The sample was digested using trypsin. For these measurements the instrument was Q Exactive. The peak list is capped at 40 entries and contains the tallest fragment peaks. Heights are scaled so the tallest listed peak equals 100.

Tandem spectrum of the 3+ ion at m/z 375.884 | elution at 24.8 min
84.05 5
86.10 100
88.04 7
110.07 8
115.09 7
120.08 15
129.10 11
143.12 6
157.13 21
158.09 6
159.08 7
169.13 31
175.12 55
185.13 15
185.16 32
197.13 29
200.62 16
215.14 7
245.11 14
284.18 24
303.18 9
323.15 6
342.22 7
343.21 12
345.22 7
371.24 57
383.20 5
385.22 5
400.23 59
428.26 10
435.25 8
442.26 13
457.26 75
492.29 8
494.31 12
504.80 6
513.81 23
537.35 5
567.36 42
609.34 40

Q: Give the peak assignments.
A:
- 86.10: Imm-L/I
- 400.23: y_3
- 175.12: y_1
- 609.34: b_5-H2O
- 200.62: y_3(2+)
- 442.26: y_7(2+)
- 494.31: b_4-H2O
- 303.18: y_2
- 215.14: a_2
- 88.04: Imm-D
- 158.09: y_1-NH3
- 385.22: int(LRD)
- 383.20: y_3-NH3
- 84.05: Imm-E-H2O

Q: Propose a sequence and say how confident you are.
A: ELLRDVPQR [99%]

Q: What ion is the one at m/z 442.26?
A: mz=442.26; ion=y_7(2+); description=the last 7 residues (LRDVPQR), charge 2+

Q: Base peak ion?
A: The identity of the m/z 86.10 peak is Imm-L/I: the immonium ion of leucine or isoleucine.